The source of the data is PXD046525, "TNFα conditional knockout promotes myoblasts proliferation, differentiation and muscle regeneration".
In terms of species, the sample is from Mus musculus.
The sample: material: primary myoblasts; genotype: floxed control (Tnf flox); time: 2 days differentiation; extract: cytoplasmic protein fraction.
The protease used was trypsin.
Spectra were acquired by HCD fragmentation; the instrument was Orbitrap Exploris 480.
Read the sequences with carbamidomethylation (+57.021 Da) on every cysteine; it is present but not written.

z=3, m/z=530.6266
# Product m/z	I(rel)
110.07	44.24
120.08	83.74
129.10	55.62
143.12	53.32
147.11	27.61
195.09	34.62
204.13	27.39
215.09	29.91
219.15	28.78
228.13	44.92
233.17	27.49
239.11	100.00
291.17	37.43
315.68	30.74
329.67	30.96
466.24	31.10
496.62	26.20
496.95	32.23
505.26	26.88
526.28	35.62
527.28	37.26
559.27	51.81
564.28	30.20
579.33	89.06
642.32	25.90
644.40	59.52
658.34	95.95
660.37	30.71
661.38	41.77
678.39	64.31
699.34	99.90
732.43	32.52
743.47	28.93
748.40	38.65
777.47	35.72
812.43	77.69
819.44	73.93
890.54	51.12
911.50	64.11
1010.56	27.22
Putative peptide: HHGLNVLAALCSIGK, firm, 98%
Modified residues: only the fixed ones; Error: +4.5 ppm; Protein match: Gasdermin-D (Gsdmd, Q9D8T2); Protein positions: 255-269; Protein's organism: Mus musculus; Order not shown by the fragments: H1-N5, A9-L10, C11-I13
Identified fragments: b6 (658.34), y8 (819.44), y1-H2O (129.10), b5 (559.27), H immonium (110.07), y7 (748.40), b6^2 (329.67), y5 (564.28), y1 (147.11), y2 (204.13)